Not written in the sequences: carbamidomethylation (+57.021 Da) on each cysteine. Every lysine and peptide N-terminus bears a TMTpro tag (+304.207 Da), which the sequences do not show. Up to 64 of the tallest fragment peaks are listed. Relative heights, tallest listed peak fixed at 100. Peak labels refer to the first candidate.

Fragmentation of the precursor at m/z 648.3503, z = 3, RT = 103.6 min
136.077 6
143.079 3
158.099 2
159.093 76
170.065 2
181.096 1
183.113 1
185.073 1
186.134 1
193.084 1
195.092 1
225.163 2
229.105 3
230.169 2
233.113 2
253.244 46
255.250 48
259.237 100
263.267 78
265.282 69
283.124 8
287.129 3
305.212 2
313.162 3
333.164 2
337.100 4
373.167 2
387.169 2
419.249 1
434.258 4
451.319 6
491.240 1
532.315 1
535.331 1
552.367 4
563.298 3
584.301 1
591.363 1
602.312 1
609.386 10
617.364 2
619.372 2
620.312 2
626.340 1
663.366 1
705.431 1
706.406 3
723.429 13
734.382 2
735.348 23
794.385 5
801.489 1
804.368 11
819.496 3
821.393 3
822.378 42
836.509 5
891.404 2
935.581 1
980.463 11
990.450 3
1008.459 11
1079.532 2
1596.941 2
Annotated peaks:
159.093,imm W
822.378,b5
735.348,b4
723.429,y4
1008.459,b6
980.463,a6
804.368,b5-18
609.386,y3
451.319,y1
836.509,y5
794.385,a5
552.367,y2
434.258,b1
990.450,b6-18
706.406,y4-17
819.496,y5-17
563.298,b2
620.312,b3
305.212,tag ion
602.312,b3-18
935.581,y6
Proposed sequence: EEGDSWVLNGTK (firm, 99%)
Mods: only the fixed ones
Molecular formula: C73[13C]14H137N17[15N]4O28
Monoisotopic mass: 1942.0293 Da
Intensity explained: 36%
Protein match: Short-chain specific acyl-CoA dehydrogenase, mitochondrial (Acads, G3HI59)
Measured neutral mass: 1942.029 Da
Order taken from the database: none

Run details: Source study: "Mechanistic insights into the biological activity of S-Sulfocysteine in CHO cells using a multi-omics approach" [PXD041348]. Organism(s): Cricetulus griseus. Conditions of this sample: run type: fraction series; strain: CHO-K1 GS; material: cells; extract: tryptic peptides, high pH reversed-phase fraction; fraction: fraction 2. Proteolytic enzyme: trypsin. Run on timsTOF Pro.